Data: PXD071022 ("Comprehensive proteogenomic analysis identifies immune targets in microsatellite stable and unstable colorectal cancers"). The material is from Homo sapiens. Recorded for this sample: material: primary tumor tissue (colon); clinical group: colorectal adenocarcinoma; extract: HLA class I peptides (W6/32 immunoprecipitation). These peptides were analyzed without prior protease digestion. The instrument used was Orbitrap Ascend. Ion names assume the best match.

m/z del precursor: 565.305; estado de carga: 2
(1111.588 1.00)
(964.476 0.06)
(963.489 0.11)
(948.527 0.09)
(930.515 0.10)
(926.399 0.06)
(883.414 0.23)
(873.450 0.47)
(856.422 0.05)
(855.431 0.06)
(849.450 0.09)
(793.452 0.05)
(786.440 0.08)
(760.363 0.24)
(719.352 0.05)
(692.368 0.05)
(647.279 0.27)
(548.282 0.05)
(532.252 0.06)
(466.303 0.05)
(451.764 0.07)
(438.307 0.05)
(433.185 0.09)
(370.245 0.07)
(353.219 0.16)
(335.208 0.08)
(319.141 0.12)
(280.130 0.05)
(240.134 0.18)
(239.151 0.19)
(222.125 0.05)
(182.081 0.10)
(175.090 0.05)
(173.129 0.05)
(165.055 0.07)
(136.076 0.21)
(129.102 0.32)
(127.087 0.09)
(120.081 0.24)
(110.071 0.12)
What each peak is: {"y1 +Y": 182.081, "y2 +H": 319.141, "y3 +N": 433.185, "y4 +V": 532.252, "y5 +D": 647.279, "y6 +I": 760.363, "y7 +L": 873.450, "b3 +QKL": 370.245, "b8": 948.527, "y7-H2O": 855.431, "y7-NH3": 856.422, "b2-H2O": 239.151, "b2-NH3": 240.134, "b3-NH3": 353.219, "b4-NH3": 466.303, "b7-H2O": 793.452, "b8-H2O": 930.515, "imm. H": 110.071, "imm. Y": 136.076}
Candidates:
1. QKLIDVNHY (99%)
Modified residues: none
Chemical formula: C51H80N14O15
Backbone bonds with an ion: 7 of 8
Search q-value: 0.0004
From protein: Spectrin alpha chain, non-erythrocytic 1 (SPTAN1, Q13813)
Organism: Homo sapiens
Observed mass: 1128.595 Da
Residues whose order the peaks leave open: Q1-K2